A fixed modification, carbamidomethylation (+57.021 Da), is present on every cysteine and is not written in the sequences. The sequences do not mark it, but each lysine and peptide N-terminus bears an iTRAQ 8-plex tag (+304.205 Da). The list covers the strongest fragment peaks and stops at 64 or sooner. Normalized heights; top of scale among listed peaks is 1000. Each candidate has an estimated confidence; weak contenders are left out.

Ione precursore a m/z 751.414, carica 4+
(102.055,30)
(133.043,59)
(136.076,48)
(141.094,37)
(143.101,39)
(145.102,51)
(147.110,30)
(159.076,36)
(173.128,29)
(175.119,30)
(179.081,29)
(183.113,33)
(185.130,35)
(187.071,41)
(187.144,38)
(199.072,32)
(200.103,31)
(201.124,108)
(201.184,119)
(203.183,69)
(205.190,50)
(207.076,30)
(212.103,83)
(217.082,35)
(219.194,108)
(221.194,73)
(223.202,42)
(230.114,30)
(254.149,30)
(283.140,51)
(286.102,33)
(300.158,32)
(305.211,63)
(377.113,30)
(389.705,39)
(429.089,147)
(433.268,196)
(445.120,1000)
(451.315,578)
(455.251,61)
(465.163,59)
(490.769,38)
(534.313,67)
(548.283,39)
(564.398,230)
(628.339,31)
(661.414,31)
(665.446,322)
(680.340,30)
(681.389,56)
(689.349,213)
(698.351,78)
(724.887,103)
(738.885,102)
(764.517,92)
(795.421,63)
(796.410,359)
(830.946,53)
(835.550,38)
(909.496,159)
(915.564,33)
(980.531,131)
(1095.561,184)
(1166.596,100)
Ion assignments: 451.32 is y1 +K, 564.40 is y2 +L, 665.45 is y3 +T, 764.52 is y4 +V, 835.55 is y5 +A, 433.27 is b1 +Q, 534.31 is b2 +T, 681.39 is b3 +F, 796.41 is b4 +D, 909.50 is b5 +L, 980.53 is b6 +A, 1095.56 is b7 +D, 1166.60 is b8 +A, 159.08 is internal AD-CO, 173.13 is internal TV-CO, 183.11 is internal TV-H2O, 185.13 is internal LA, 187.07 is internal AD, 199.07 is internal SE-H2O, 200.10 is internal AQ, 201.12 is internal TV, 212.10 is internal QT-H2O, 217.08 is internal SE, 230.11 is internal QT, 300.16 is internal DLA, 377.11 is internal SEC, 102.06 is immonium E, 133.04 is immonium C(cam), 305.21 is tag ion
Candidates, best first:
#1 QTFDLADAQTVLALSECAVTLK, probability 0.99
Modified residues: only the fixed ones
Molecular formula: C118[13C]14H220N32[15N]2O42S
Matched intensity: 52%
Bond coverage: 13 of 21
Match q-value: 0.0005
Measured neutral mass: 3001.627 Da
Order not fixed by the main ion series: Q9-C17

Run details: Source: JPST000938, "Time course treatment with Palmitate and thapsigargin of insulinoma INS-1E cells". Sample origin: Rattus rattus. Experimental condition: material: INS-1E insulinoma cells; strain: INS-1E. The protease used was trypsin. These are HCD spectra acquired on LTQ Orbitrap Velos.